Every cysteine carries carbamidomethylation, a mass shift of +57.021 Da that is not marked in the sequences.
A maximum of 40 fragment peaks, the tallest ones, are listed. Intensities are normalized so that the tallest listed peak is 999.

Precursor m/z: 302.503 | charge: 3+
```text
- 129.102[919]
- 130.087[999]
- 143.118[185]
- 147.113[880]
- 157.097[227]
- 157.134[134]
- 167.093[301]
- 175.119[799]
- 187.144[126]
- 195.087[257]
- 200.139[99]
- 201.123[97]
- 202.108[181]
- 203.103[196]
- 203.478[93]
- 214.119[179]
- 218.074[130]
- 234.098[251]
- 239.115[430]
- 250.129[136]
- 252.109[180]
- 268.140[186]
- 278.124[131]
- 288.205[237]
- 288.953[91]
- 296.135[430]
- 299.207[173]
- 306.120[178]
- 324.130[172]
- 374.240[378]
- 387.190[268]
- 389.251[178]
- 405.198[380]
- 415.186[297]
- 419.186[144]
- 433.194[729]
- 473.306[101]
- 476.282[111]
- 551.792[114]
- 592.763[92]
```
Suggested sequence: HTGHVGGIK
Certainty: firm
Modified residues: none | Formula: C39H64N14O11 | Calculated monoisotopic mass: 904.4879 Da | Bonds covered: 5 of 8 | Protein: Large ribosomal subunit protein uL13 (rplM, B4EXL9) | Species: Proteus mirabilis | Observed mass: 904.487 Da | Order not shown by the fragments: H1-T2, G6-I8
Fragment assignments:
```text
- 129.102[919] <y1-H2O>
- 130.087[999] <y1-NH3>
- 143.118[185] <unassigned>
- 147.113[880] <y1>
- 157.097[227] <int. VG>
- 157.134[134] <unassigned>
- 167.093[301] <int. GH-CO>
- 175.119[799] <unassigned>
- 187.144[126] <unassigned>
- 195.087[257] <int. GH>
- 200.139[99] <unassigned>
- 201.123[97] <unassigned>
- 202.108[181] <unassigned>
- 203.103[196] <unassigned>
- 203.478[93] <unassigned>
- 214.119[179] <int. VGG>
- 218.074[130] <unassigned>
- 234.098[251] <unassigned>
- 239.115[430] <b2>
- 250.129[136] <unassigned>
- 252.109[180] <unassigned>
- 268.140[186] <a3>
- 278.124[131] <b3-H2O>
- 288.205[237] <unassigned>
- 288.953[91] <unassigned>
- 296.135[430] <b3>
- 299.207[173] <y3-H2O>
- 306.120[178] <unassigned>
- 324.130[172] <unassigned>
- 374.240[378] <y4>
- 387.190[268] <unassigned>
- 389.251[178] <unassigned>
- 405.198[380] <a4>
- 415.186[297] <b4-H2O>
- 419.186[144] <unassigned>
- 433.194[729] <b4>
- 473.306[101] <y5>
- 476.282[111] <unassigned>
- 551.792[114] <unassigned>
- 592.763[92] <unassigned>
```

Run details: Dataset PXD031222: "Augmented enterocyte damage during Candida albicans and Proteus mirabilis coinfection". Species listed for the study: Candida albicans and Proteus mirabilis HI4320. The digestion used trypsin. MS/MS acquired on Q Exactive HF.